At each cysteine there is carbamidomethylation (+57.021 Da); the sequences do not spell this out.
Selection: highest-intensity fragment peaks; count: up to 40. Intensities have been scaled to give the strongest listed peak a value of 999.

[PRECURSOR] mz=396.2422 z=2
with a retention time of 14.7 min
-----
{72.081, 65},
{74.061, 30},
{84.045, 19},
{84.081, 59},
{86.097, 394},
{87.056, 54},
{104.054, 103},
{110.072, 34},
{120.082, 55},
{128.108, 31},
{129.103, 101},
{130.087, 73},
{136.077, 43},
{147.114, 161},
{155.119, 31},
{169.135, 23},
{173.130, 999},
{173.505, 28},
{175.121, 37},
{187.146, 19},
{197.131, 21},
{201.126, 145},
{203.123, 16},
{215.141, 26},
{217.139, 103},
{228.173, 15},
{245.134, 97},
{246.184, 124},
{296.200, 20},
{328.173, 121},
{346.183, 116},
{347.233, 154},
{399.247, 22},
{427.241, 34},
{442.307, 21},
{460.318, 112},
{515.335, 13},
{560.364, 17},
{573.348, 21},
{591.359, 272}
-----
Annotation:
m/z 147.114: y1
m/z 246.184: y2
m/z 347.233: y3
m/z 460.318: y4
m/z 591.359: y5
m/z 201.126: b2
m/z 129.103: y1-18
m/z 130.087: y1-17
m/z 228.173: y2-18
m/z 442.307: y4-18
m/z 573.348: y5-18
m/z 427.241: b4-18
m/z 173.130: a2
m/z 187.146: int. LT-28
m/z 197.131: int. LT-18
m/z 215.141: int. LT
m/z 217.139: int. LM-28
m/z 245.134: int. LM
m/z 328.173: int. MLT-18
m/z 346.183: int. MLT
m/z 72.081: imm(V)
m/z 74.061: imm(T)
m/z 84.081: imm(K-17)
m/z 86.097: imm(L/I)
m/z 104.054: imm(M)
Proposed peptides:
- SLMLTVK: confident, 99%
Mods: none; Precursor error: +9.6 ppm; Explained intensity: 88%; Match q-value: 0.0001; Protein match: Oxysterol-binding protein homolog 4 (KES1, P35844); Protein positions: 174-180; Organism: Saccharomyces cerevisiae

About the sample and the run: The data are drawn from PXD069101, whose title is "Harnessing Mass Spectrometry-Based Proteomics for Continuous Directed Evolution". Species sampled: Saccharomyces cerevisiae. Proteolysis: trypsin. Fragmented by HCD.